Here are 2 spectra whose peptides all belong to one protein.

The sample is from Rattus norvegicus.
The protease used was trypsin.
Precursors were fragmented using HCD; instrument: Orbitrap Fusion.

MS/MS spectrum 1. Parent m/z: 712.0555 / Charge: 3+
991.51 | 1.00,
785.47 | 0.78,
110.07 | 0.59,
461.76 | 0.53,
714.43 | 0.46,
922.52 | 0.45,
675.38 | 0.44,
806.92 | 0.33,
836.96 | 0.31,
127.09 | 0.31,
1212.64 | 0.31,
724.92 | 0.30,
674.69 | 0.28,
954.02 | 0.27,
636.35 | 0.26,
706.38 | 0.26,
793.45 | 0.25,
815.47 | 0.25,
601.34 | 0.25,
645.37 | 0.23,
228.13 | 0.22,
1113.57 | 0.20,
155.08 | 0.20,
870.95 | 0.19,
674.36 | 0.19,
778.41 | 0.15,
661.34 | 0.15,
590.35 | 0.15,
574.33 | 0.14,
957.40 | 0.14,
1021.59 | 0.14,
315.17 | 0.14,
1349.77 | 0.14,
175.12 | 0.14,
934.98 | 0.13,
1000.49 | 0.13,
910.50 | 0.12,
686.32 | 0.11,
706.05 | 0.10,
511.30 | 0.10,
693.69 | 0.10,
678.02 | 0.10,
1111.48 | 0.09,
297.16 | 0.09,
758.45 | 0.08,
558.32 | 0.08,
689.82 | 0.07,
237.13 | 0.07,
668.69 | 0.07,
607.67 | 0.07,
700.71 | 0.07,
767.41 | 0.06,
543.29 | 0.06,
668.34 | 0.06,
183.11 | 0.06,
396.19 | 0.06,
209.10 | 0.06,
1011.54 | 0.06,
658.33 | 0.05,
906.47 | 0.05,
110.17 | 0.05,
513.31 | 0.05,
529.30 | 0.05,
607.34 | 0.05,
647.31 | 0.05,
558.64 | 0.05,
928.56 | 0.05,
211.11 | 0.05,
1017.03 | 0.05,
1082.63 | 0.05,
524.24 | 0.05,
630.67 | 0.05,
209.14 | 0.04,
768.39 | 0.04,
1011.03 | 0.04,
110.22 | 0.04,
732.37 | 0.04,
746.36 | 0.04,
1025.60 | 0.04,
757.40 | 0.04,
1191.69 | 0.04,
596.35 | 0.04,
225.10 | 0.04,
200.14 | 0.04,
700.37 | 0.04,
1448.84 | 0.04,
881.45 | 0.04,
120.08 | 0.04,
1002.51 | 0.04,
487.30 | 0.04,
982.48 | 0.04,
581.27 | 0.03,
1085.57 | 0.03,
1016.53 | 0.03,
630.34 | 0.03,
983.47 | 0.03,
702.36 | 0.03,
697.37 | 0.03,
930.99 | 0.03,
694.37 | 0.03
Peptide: LNSFSHVGTGIVHAINNVVR, 99%
Peak assignments: 110.07: immonium H, 120.08: immonium F, 175.12: y1, 200.14: a2, 209.10: internal-HA, 209.14: internal-HV-CO, 211.11: b2-NH3, 225.10: internal-SH, 228.13: b2, 237.13: internal-HV, 297.16: b3-H2O, 315.17: b3, 461.76: y8(2+), 487.30: y4, 511.30: y9(2+), 596.35: y11(2+), 601.34: y5, 607.34: y17(3+), 607.67: y17(3+) isotope, 636.35: y18(3+), 658.33: a6, 674.36: y19(3+), 674.69: y19(3+) isotope, 686.32: b6, 702.36: b14-NH3(2+), 706.05: precursor-H2O(3+), 706.38: precursor-NH3(3+), 714.43: y6, 724.92: y14(2+), 767.41: b15(2+), 785.47: y7, 793.45: y15(2+), 836.96: y16(2+), 881.45: b17(2+), 910.50: y17(2+), 922.52: y8, 930.99: b18(2+), 954.02: y18(2+), 982.48: b10-H2O, 1000.49: b10, 1011.03: y19(2+), 1011.54: y19(2+) isotope, 1021.59: y9, 1085.57: a11, 1113.57: b11, 1191.69: y11, 1212.64: b12, 1349.77: y13, 1448.84: y14

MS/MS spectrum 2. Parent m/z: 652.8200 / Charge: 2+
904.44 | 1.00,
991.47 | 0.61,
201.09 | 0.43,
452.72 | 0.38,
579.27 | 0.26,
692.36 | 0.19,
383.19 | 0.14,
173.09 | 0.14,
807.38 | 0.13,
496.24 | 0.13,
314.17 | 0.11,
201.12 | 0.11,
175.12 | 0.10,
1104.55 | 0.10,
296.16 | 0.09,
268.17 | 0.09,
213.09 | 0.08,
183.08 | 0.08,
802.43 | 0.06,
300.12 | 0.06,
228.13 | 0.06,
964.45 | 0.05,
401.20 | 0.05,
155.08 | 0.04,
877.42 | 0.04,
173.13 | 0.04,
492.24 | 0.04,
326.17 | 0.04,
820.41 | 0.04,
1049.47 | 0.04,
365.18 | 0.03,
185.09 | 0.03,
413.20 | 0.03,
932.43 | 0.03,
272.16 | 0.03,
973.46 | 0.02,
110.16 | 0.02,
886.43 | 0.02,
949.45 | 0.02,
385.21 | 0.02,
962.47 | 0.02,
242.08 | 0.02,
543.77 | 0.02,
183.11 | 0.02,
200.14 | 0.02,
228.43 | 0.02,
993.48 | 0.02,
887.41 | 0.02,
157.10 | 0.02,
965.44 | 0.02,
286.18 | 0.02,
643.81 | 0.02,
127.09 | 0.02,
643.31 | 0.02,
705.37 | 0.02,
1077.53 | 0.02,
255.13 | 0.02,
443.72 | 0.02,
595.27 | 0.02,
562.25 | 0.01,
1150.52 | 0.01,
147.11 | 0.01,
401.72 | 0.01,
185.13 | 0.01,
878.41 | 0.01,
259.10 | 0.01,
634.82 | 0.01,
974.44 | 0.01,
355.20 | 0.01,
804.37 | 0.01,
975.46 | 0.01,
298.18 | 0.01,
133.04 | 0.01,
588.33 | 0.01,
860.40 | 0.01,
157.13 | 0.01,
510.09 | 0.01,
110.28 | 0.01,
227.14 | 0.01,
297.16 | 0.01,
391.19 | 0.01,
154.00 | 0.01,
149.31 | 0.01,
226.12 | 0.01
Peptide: EAISPDISTTDR, 99%
Peak assignments: 157.10: internal-SP-CO, 157.13: internal-AI-CO, 173.09: a2, 173.13: internal-IS-CO, 175.12: y1, 183.08: b2-H2O, 183.11: internal-IS-H2O, 185.09: internal-SP, 185.13: internal-AI, 201.09: b2, 201.12: internal-IS, 213.09: internal-PD, 272.16: internal-AIS, 286.18: a3, 296.16: b3-H2O, 298.18: internal-ISP, 300.12: internal-SPD, 314.17: b3, 326.17: internal-PDI, 383.19: b4-H2O, 391.19: y3, 401.20: b4, 413.20: internal-ISPD, 443.72: y8-H2O(2+), 452.72: y8(2+), 492.24: y4, 496.24: y9(2+), 543.77: y10-H2O(2+), 562.25: y5-NH3, 579.27: y5, 595.27: b6-H2O, 643.81: precursor-H2O(2+), 692.36: y6, 807.38: y7, 886.43: y8-H2O, 887.41: y8-NH3, 904.44: y8, 973.46: y9-H2O, 974.44: y9-NH3, 991.47: y9, 1104.55: y10

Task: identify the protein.
Collagen alpha-2(VI) chain (Col6a2, A6JKC0).

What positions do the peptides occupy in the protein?
EAISPDISTTDR (30-41), LNSFSHVGTGIVHAINNVVR (919-938).

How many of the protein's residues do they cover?
32 of 1027 amino acid residues (3%).